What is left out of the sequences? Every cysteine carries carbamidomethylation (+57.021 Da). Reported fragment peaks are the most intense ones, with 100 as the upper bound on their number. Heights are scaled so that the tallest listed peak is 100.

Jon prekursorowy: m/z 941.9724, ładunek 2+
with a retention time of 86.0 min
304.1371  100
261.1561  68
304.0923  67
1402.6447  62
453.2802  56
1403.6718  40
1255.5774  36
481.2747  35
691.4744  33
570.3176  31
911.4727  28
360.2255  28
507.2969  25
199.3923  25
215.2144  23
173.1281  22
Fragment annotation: 261.1561 (y2 +NK), 360.2255 (y3 +V), 507.2969 (y4 +F), 911.4727 (y7 +FQE), 1255.5774 (y10 +TQD), 1402.6447 (y11 +F), 481.2747 (b5), 453.2802 (a5)
Interpretation: LPNGVFTQDFQEFVNK (90%)
PTMs: none
Chemical formula: C87H127N21O26
Calculated mass: 1881.9261 Da
Precursor error: +2.2 ppm
Matched intensity: 50%
Cleavages seen: 6 of 15
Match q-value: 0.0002
Precursor neutral mass: 1881.930 Da
Stretches of unproven order: L1-V5, T7-D9, F10-E12, N15-K16

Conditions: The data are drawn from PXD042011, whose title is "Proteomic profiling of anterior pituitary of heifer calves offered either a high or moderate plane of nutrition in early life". The sample was prepared from Bos taurus. The enzyme used for digestion was trypsin. MS/MS on Q Exactive HF, fragmentation by HCD.